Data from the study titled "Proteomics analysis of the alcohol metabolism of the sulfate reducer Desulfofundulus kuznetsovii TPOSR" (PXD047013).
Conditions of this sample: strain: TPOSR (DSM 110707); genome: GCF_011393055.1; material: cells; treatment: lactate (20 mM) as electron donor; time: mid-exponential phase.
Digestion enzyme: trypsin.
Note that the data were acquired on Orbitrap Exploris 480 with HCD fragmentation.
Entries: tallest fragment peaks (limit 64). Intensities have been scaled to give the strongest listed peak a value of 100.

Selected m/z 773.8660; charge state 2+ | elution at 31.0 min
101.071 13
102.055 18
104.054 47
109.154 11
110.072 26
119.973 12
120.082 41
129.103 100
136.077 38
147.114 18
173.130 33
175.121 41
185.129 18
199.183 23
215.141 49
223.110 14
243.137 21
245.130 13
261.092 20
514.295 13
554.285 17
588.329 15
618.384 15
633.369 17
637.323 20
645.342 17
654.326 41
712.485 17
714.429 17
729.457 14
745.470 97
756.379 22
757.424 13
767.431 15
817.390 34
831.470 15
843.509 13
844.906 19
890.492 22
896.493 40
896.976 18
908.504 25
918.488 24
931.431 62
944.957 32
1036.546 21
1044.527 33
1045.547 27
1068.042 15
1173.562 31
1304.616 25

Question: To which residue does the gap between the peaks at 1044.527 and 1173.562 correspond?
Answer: Gap: 129.035 | Match: glutamate (E) | Residue mass: 129.043

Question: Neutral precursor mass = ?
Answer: 1545.717 Da, from (m/z − 1.00728) × 2.

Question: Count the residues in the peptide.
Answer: Residue count: 13.

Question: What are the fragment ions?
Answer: 175.12 [y1 +R], 654.33 [y6], 817.39 [y7 +Y], 931.43 [y8 +N], 1044.53 [y9 +L], 1173.56 [y10 +E], 1304.62 [y11 +M], 243.14 [b2 +EI], 245.13 [y2-NH3], 102.06 [a1], 215.14 [a2], 104.05 [Imm-M], 120.08 [Imm-F], 136.08 [Imm-Y]

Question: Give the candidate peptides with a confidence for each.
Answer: EIMELNYGSTFSR
Reliability: 0.99
Lower-ranked matches: none

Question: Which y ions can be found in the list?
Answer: y1, y6, y7, y8, y9, y10 and y11.

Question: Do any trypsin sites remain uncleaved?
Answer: No missed cleavages.